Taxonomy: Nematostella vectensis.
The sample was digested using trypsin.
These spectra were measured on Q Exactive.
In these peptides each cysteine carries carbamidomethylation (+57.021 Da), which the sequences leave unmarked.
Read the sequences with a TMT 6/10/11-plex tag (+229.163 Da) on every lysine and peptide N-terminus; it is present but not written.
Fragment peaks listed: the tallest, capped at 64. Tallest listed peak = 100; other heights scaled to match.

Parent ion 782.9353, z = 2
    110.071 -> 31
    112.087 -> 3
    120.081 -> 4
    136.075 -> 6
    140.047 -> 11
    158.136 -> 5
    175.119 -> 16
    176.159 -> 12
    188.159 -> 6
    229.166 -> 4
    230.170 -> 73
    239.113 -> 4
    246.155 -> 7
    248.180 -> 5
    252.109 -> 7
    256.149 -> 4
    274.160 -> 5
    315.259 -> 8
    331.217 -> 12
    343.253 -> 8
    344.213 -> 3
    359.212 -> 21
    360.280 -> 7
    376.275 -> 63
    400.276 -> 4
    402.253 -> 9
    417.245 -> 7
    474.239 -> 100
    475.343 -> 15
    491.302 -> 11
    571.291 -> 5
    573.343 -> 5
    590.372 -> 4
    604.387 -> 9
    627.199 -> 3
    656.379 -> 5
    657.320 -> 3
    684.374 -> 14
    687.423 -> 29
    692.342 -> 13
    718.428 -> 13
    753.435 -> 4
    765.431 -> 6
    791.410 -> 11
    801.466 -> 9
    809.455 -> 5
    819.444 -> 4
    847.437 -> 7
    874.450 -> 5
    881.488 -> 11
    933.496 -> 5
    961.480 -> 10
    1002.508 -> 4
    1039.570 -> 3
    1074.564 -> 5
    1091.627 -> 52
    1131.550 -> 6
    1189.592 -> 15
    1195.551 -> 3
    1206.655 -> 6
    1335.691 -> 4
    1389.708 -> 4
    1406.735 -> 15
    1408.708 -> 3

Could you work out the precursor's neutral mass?
Multiplying (m/z − 1.00728) by 2 gives a neutral mass of 1563.856 Da.

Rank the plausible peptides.
EDPLYNLN[+0.9840]K
Posterior probability: 0.99
Other candidates: none

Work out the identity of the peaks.
376.28 (y1), 491.30 (y2), 604.39 (y3), 718.43 (y4), 881.49 (y5), 1091.63 (y7), 1206.66 (y8), 359.21 (b1), 474.24 (b2), 571.29 (b3), 684.37 (b4), 847.44 (b5), 961.48 (b6), 1074.56 (b7), 1189.59 (b8), 331.22 (a1), 656.38 (a4), 819.44 (a5), 136.08 (immonium Y), 230.17 (intact tag)

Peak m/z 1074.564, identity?
m/z 1074.564: b7, the first 7 residues (EDPLYNL), charge 1+.

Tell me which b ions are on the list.
b1, b2, b3, b4, b5, b6, b7 and b8.

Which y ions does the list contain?
y1, y2, y3, y4, y5, y7 and y8.

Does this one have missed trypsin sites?
Missed sites: 0.